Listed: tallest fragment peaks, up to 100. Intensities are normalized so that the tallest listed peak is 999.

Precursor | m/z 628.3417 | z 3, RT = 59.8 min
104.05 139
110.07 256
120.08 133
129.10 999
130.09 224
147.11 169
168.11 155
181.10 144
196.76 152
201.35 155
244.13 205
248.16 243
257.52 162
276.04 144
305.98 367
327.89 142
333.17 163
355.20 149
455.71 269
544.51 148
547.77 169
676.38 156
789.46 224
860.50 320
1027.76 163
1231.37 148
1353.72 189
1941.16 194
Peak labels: y(1)+ = 147.11, y(2)+ = 248.16, y(6)+ = 676.38, y(7)+ = 789.46, y(8)+ = 860.50, b(2)+ = 244.13, b(7)++ = 333.17, b(9)++ = 455.71, b(11)++ = 547.77, y(1)-H2O+ = 129.10, y(1)-NH3+ = 130.09, imm M = 104.05, imm H = 110.07
Rank 1: KN[Deamidated]GGLGHMNIALLSDLTK
Match probability: 0.85
Runners-up: anything else, probability 0.15
Protein's organism: Homo sapiens | Order not fixed by the main ion series: K1-N2, G3-H7, M8-N9, L13-L16

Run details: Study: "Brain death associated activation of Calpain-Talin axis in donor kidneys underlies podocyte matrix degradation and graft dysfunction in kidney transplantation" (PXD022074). The biological source of the sample is Homo sapiens. Experimental condition: run type: fraction series; material: kidney cortex biopsy, pooled; fraction: gel slice 21. Proteins were proteolysed with trypsin. Spectra were acquired on Q Exactive HF.